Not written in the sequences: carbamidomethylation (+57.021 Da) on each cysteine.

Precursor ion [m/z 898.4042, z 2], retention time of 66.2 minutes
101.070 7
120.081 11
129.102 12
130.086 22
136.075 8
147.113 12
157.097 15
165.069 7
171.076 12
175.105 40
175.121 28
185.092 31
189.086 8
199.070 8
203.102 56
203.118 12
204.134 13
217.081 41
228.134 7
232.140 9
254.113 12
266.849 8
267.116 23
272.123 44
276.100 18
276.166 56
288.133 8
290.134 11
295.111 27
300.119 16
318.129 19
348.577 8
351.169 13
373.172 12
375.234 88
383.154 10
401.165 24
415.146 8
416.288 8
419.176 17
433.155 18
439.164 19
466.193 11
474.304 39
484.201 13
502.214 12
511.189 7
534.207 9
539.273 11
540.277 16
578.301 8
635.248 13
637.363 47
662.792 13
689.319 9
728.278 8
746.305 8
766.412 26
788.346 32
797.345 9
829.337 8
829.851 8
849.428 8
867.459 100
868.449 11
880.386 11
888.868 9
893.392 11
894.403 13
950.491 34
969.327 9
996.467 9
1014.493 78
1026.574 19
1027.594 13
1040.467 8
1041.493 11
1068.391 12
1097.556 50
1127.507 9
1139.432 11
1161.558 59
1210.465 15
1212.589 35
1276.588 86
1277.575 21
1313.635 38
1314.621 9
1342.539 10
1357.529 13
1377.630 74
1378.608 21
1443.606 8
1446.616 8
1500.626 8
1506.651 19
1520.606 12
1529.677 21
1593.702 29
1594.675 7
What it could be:
- TTSETDFM(ox)TEYVVTR | firm, 99%
Mods: oxidation on M8; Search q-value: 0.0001; Protein: Mitogen-activated protein kinase (AXG93_4773s1190, A0A176WLN0); Protein's organism: Marchantia polymorpha; Precursor neutral mass: 1794.794 Da; Order not fixed by the main ion series: none
Fragment annotation: 175.121 = y1, 276.166 = y2, 375.234 = y3, 474.304 = y4, 637.363 = y5, 766.412 = y6, 867.459 = y7, 1014.493 = y8, 1161.558 = y9, 1276.588 = y10, 1377.630 = y11, 689.319 = y11++, 1506.651 = y12, 1593.702 = y13, 797.345 = y13++, 203.102 = b2, 290.134 = b3, 419.176 = b4, 635.248 = b6, 950.491 = y8-CH4SO, 996.467 = y8-H2O, 1097.556 = y9-CH4SO, 1212.589 = y10-CH4SO, 1313.635 = y11-CH4SO, 788.346 = y13-H2O++, 185.092 = b2-H2O, 272.123 = b3-H2O, 401.165 = b4-H2O, 502.214 = b5-H2O, 175.105 = a2, 171.076 = int(TS-H2O), 189.086 = int(TS), 199.070 = int(SE-H2O), 217.081 = int(SE), 267.116 = int(FM(ox)-CO), 295.111 = int(FM(ox)), 300.119 = int(TSE-H2O), 318.129 = int(TSE), 433.155 = int(SETD), 120.081 = F immonium, 136.075 = Y immonium

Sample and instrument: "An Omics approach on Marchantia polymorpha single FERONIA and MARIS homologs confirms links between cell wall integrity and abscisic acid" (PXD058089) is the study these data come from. Material from Marchantia polymorpha was analysed. Recorded for this sample: run type: fraction series; material: thallus with rhizoids; pooled conditions: Tak-1, Tak-2, Mpfer-1, Mpmri-1; extract: strong cation exchange fractionation; fraction: SCX fraction 5. enzyme=trypsin. Spectra were acquired by HCD fragmentation; the instrument was Q Exactive Plus.